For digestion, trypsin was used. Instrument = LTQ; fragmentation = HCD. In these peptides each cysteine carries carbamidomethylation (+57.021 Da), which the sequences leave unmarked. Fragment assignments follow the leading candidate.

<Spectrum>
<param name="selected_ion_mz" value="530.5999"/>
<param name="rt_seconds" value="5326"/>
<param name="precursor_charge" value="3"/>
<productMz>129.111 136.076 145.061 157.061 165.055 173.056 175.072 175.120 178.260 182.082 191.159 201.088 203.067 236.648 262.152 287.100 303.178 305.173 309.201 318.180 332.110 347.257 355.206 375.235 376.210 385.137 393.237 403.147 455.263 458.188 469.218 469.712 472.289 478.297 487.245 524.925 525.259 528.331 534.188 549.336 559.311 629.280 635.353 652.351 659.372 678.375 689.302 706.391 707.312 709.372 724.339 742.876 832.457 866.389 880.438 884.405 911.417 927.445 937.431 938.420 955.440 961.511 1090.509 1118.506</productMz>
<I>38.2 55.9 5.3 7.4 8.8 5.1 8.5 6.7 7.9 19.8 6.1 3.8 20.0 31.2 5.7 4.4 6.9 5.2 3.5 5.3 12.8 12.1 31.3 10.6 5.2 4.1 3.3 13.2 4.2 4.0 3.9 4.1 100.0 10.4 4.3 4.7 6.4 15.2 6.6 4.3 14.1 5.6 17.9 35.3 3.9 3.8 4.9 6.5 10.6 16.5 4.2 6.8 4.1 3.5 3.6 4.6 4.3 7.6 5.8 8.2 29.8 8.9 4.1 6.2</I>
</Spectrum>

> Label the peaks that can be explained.
y1 +R = 175.120 | y2 +S = 262.152 | y3 +L = 375.235 | y4 +P = 472.289 | y4++ = 236.648 | y5 +Y = 635.353 | y5++ = 318.180 | y6 +A = 706.391 | y9 +PGT = 961.511 | y10++ +R = 559.311 | y11++ +W = 652.351 | y12++ +N = 709.372 | b2 +DG = 173.056 | b3 +N = 287.100 | b5 +WR = 629.280 | b8 +PGT = 884.405 | b9 +A = 955.440 | b10 +Y = 1118.506 | y4-NH3 = 455.263 | b8-H2O = 866.389 | b9-H2O = 937.431 | b9-NH3 = 938.420 | b9-H2O++ = 469.218 | b9-NH3++ = 469.712 | a2 = 145.061 | a9 = 927.445 | a10 = 1090.509 | precursor-NH3+++ = 524.925 | imm. Y = 136.076 | precursor-NH3+++ isotope = 525.259

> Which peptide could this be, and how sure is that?
DGNWRPGTAYPLSR
Confidence: 0.99

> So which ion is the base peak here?
m/z 472.289 is due to y4, that is, the last 4 residues (PLSR), charge 1+.

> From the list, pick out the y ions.
y1, y2, y3, y4, y5, y6, y9, y10, y11 and y12.

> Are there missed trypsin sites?
It has none.

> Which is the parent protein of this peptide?
Probable 2-hydroxyacid dehydrogenase protein (RHE_CH03621, Q2K460), residues 125 to 138.